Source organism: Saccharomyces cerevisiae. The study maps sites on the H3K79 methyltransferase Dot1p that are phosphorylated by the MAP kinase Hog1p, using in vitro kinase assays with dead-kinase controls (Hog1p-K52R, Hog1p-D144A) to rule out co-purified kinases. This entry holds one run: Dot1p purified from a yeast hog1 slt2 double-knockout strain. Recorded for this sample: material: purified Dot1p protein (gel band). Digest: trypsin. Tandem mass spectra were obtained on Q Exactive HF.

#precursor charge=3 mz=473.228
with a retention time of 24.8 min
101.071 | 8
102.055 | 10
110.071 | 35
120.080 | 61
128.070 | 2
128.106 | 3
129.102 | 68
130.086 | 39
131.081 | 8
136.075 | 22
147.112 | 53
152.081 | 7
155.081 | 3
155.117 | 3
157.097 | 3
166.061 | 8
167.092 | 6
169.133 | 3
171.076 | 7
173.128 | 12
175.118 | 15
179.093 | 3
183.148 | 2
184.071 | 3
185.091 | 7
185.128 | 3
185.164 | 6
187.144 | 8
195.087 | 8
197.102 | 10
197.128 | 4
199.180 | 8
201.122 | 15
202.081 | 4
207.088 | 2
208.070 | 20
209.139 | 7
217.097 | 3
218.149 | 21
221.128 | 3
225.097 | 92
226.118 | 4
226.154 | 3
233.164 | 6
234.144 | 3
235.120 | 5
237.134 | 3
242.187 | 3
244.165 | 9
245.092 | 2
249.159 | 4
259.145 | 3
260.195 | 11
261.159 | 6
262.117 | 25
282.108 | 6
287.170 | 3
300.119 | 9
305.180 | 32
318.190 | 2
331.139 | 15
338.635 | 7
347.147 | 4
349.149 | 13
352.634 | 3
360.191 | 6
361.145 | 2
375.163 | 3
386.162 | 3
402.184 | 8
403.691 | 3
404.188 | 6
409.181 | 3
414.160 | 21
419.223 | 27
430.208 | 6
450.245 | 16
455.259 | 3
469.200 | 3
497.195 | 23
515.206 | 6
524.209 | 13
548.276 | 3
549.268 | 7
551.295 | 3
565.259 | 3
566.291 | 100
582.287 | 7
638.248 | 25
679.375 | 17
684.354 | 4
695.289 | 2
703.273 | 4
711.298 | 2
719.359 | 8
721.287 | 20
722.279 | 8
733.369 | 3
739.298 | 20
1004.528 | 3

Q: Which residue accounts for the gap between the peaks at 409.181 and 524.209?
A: The difference is 115.028, which corresponds to aspartate (D), residue mass 115.027.

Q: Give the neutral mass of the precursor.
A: Applying (m/z − 1.00728) × 3 yields 1416.662 Da.

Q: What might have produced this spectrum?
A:
- SHPSDNTIFNSAK | 0.99

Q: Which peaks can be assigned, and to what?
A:
  147.112 y1
  218.149 y2
  305.180 y3
  419.223 y4
  566.291 y5
  679.375 y6
  225.097 b2
  409.181 b4
  524.209 b5
  638.248 b6
  739.298 b7
  129.102 y1-H2O
  130.086 y1-NH3
  201.122 y2-NH3
  287.170 y3-H2O
  548.276 y5-H2O
  549.268 y5-NH3
  207.088 b2-H2O
  721.287 b7-H2O
  361.145 b7-H2O^2
  197.102 a2
  711.298 a7
  157.097 int(PS-CO)
  184.071 int(NS-H2O)
  185.091 int(PS)
  202.081 int(NS)
  233.164 int(IF-CO)
  235.120 int(HP)
  261.159 int(IF)
  262.117 int(FN)
  282.108 int(PSD-H2O)
  300.119 int(PSD)
  331.139 int(FNS-H2O)
  349.149 int(FNS)
  414.160 int(PSDN)
  515.206 int(PSDNT)
  110.071 imm(H)
  120.080 imm(F)

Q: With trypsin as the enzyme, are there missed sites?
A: No site was missed.

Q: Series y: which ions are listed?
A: y1, y2, y3, y4, y5 and y6.

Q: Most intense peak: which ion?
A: The peak at m/z 566.291 is assigned to y5, which represents the last 5 residues (FNSAK), charge 1+.

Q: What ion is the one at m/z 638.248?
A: The peak at m/z 638.248 is the ion b6, which here means the first 6 residues (SHPSDN), charge 1+.